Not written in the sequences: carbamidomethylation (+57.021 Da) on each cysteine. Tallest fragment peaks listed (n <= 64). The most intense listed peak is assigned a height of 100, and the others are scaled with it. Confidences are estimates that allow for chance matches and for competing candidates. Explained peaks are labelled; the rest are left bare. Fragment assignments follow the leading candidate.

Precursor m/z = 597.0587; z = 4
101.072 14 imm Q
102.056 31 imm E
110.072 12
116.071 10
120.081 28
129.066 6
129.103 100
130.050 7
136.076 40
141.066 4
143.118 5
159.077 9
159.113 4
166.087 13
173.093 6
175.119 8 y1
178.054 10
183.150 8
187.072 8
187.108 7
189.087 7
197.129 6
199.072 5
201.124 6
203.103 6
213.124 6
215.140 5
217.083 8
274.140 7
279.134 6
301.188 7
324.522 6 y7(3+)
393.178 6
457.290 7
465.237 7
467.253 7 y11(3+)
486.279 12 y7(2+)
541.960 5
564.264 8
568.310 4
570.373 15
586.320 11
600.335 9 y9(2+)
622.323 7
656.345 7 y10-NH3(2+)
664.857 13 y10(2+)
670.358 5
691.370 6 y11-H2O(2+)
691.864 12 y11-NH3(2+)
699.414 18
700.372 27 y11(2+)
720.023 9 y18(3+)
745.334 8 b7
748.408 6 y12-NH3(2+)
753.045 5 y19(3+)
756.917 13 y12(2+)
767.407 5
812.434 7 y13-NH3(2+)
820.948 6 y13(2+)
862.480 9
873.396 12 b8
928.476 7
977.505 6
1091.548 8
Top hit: KVGEDSEQLAELDEQRNRLR
Certainty: 90%
Elemental formula: C97H165N33O37; Share of listed intensity explained: 32%; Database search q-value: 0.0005; Neutral mass: 2384.206 Da; Termini: one end was not made by the enzyme; Order not shown by the fragments: G3-E7, L12-D13, E14-L19

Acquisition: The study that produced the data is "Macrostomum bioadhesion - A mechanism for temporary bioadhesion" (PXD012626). The material is from Macrostomum lignano. The sample: strain: DV1; material: tail tissue; extract: deglycosylated. Peptides were generated by digestion with Lys-N. The peptide ions were fragmented by HCD; the mass spectrometer was Q Exactive.